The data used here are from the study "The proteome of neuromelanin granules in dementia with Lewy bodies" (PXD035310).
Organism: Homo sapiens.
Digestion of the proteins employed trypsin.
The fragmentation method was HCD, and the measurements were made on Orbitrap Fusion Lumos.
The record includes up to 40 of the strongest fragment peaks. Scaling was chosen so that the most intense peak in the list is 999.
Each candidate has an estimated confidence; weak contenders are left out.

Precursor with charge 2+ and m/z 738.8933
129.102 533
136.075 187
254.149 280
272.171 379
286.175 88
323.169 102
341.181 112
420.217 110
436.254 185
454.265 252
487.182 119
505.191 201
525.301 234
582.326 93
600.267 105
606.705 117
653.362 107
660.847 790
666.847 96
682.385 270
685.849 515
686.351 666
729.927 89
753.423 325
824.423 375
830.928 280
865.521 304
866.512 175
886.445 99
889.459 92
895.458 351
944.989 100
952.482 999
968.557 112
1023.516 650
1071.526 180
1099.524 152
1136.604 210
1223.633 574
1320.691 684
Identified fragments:
| m/z | ion |
|---|---|
| 420.217 | y4 |
| 824.423 | y8 |
| 895.458 | y9 |
| 952.482 | y10 |
| 1023.516 | y11 |
| 1136.604 | y12 |
| 1223.633 | y13 |
| 1320.691 | y14 |
| 660.847 | y14^2+ |
| 254.149 | b2 |
| 341.181 | b3 |
| 454.265 | b4 |
| 525.301 | b5 |
| 582.326 | b6 |
| 653.362 | b7 |
| 323.169 | b3-H2O |
| 436.254 | b4-H2O |
| 129.102 | a1 |
| 136.075 | immonium Y |
Sequence: [Carbamidomethyl]-VPSLAGAAGYISSAR
Conf.: moderate